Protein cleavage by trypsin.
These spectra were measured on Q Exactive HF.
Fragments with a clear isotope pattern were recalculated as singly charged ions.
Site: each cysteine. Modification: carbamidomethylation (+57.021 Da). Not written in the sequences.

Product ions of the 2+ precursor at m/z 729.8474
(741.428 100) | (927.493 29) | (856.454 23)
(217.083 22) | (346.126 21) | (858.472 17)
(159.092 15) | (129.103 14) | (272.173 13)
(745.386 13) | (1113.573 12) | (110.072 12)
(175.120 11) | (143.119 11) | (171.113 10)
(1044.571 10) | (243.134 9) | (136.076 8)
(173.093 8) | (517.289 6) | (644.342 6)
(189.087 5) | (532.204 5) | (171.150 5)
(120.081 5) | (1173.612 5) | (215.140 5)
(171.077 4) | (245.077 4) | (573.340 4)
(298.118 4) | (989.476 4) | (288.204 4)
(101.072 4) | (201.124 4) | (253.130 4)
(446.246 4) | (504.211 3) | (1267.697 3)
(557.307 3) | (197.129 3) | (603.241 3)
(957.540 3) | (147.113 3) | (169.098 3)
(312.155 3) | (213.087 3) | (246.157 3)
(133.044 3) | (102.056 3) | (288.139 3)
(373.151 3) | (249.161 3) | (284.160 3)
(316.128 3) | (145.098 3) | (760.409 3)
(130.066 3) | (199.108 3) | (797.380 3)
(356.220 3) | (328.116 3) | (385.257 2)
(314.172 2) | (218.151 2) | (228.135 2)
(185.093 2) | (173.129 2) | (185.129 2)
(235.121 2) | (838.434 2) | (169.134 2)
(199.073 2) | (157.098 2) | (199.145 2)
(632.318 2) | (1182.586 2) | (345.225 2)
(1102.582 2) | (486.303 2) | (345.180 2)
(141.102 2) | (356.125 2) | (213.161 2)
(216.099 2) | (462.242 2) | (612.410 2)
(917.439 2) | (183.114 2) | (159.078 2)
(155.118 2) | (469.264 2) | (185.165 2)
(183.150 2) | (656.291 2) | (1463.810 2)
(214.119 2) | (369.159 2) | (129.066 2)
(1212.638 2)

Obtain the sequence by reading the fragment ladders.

The precursor sits at m/z 729.8474 with charge 2+, so the neutral mass is 1457.680 Da.

The y series goes from the C-terminus, and its starting value is water plus a proton (19.018):
y1 175.120: +156.102 = R
y2 272.173: +97.053 = P
y3 385.257: +113.084 = L/I
y4 486.303: +101.046 = T
y5 573.340: +87.037 = S
y7 741.428: +168.088 = possibly A + P (order not shown)
y8 856.454: +115.026 = D
y9 927.493: +71.039 = A
y10 1113.573: +186.080 = W
What is left from the last y ion to MH+: 345.11 = an unassigned stretch

b ions read from the N-terminal end; the starting point is a proton (1.007):
b2 217.083: +216.076 = possibly D + T, or E + S (order not shown)
b3 346.126: +129.043 = E
b4 532.204: +186.078 = W
b5 603.241: +71.037 = A

These steps get as far as [216.076 Da]EWAD[168.088 Da]STLPR, leaving the gaps open. L = Leu or Ile.

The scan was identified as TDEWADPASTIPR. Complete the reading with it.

216.076 Da is TD, whose residues add up to 216.075.
168.088 Da is PA, whose residues add up to 168.090.
Whole peptide: calculated 1457.679 Da, measured 1457.680.

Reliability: confident
Fragment matches:
- y1, 175.120
- y2, 272.173
- y3, 385.257
- y4, 486.303
- y5, 573.340
- y7, 741.428
- y8, 856.454
- y9, 927.493
- y10, 1113.573
- b2, 217.083
- b3, 346.126
- b4, 532.204
- b5, 603.241
- b2-H2O, 199.073
- b3-H2O, 328.116
- a2, 189.087
- a4, 504.211
- int PA-CO, 141.102
- int AS, 159.078
- int PA, 169.098
- int DP-CO, 185.093
- int TI-H2O, 197.129
- int DP, 213.087
- int TI, 215.140
- int DE, 245.077
- int EW-H2O, 298.118
- int EW, 316.128
- int WAD, 373.151
- immonium E, 102.056
- immonium W, 159.092